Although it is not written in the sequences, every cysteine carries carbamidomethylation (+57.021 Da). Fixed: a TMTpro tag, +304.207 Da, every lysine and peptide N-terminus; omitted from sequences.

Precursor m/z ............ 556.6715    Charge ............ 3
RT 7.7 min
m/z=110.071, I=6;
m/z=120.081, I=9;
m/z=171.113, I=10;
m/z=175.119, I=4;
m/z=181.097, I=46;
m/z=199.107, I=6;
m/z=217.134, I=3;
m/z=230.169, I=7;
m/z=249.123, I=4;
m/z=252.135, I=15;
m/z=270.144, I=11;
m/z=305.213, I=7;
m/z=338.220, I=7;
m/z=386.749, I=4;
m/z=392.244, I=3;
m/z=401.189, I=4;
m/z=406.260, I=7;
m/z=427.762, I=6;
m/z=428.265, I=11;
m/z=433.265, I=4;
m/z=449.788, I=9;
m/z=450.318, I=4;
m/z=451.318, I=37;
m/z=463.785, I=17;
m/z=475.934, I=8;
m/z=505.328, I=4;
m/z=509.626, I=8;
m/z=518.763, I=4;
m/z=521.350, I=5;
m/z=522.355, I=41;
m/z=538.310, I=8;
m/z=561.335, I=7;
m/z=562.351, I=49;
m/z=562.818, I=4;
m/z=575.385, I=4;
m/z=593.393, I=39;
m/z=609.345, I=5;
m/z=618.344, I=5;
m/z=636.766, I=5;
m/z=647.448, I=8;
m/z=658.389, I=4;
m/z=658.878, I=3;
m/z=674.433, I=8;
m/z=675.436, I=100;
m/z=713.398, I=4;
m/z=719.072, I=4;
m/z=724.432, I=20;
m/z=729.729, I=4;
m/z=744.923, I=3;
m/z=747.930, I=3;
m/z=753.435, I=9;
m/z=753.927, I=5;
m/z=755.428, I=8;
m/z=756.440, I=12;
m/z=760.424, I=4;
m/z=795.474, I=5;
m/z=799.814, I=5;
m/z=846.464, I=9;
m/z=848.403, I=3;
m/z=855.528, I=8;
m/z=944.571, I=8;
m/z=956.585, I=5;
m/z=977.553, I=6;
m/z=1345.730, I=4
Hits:
  TVGLPTAMAAK (99%)
Formula: C62[13C]14H132N14[15N]4O20S
Calculated mass: 1666.9937 Da
Share of listed intensity explained: 61%
Backbone bonds with an ion: 9 of 10
Source protein: Alpha-aminoadipic semialdehyde synthase, mitochondrial (AASS, Q9UDR5)
Organism: Homo sapiens
Precursor neutral mass: 1666.993 Da
Assignments:
675.436: b4
562.351: b3
181.097: int. PT-H2O
522.355: y2
593.393: y3
451.318: y1
724.432: y4
252.135: int. PTA-H2O
270.144: int. PTA
171.113: int. GL
944.571: b7
855.528: b6-H2O
406.260: b1
305.213: cleaved tag
199.107: int. PT
795.474: y5
575.385: y3-H2O
505.328: b2

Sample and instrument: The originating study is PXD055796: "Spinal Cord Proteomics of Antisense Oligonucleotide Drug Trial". Biological source: Homo sapiens. Experimental condition: run type: fraction series; material: spinal cord tissue; extract: high-pH reversed-phase peptide fraction; fraction: 25. Digest: trypsin. The peptide ions were fragmented by HCD; the mass spectrometer was Orbitrap Astral.